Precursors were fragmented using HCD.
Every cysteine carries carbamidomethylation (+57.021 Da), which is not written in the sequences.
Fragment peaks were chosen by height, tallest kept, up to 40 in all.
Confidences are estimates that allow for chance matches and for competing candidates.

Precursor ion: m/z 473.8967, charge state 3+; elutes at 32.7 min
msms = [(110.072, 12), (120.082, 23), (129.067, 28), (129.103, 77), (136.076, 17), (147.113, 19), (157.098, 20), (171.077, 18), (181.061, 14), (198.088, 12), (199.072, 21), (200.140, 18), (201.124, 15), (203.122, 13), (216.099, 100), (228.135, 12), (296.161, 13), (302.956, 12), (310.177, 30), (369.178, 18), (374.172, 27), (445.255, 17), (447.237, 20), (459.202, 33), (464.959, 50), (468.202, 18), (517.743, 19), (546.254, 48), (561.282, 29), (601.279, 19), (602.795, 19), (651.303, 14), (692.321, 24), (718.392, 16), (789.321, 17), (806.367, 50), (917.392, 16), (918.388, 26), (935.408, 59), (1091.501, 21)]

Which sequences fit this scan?
TNLGVENMNHYK
Confidence: 0.99

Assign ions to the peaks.
110.072	imm(H)
129.103	y1-H2O
136.076	imm(Y)
147.113	y1
157.098	internal GV
198.088	b2-H2O
199.072	b2-NH3
200.140	internal NL-CO
216.099	b2
228.135	internal NL
310.177	y2
369.178	b4-NH3
447.237	y3
459.202	y7-H2O++
468.202	y7++
517.743	y8++
546.254	y9++
561.282	y4
602.795	y10++
651.303	y11-NH3++
692.321	y5
806.367	y6
917.392	y7-H2O
918.388	y7-NH3
935.408	y7
1091.501	y9

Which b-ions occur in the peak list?
b2.

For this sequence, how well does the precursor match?
From the calculated m/z, 473.8944, an error of +4.9 ppm follows.

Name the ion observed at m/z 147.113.
That peak, m/z 147.113, is y1: the last residue (K), charge 1+.

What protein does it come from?
Tyrosine-protein phosphatase non-receptor type 9 (PTPN9, P43378), residues 432 to 443.